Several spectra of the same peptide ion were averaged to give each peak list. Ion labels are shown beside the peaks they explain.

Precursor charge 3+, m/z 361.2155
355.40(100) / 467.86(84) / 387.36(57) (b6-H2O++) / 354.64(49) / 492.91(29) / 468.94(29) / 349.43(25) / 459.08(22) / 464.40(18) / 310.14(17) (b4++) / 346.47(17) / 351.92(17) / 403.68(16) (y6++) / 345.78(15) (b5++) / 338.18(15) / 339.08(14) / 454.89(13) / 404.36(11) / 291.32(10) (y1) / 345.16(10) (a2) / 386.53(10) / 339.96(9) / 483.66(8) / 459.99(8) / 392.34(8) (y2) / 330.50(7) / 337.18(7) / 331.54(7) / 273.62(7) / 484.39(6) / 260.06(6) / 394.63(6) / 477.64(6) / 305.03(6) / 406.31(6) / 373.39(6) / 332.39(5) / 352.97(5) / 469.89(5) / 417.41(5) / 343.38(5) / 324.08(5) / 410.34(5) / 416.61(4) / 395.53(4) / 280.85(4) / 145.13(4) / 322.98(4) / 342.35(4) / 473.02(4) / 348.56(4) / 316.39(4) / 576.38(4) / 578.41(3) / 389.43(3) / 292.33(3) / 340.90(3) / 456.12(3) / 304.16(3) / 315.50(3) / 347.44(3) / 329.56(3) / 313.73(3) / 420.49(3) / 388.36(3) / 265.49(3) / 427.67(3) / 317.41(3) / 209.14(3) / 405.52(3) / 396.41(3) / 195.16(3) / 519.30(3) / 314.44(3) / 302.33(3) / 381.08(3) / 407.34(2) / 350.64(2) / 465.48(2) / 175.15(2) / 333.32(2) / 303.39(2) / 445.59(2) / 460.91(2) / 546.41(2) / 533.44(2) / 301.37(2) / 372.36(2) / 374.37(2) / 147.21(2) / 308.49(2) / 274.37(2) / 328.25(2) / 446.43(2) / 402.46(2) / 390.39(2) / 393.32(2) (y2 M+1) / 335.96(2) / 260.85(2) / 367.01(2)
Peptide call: [iTRAQ4plex]-MPFVATK[iTRAQ4plex] (fair)

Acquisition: The sample was obtained from Arabidopsis thaliana. Acquired with CID fragmentation. Fragment tolerance: 0.5 m/z.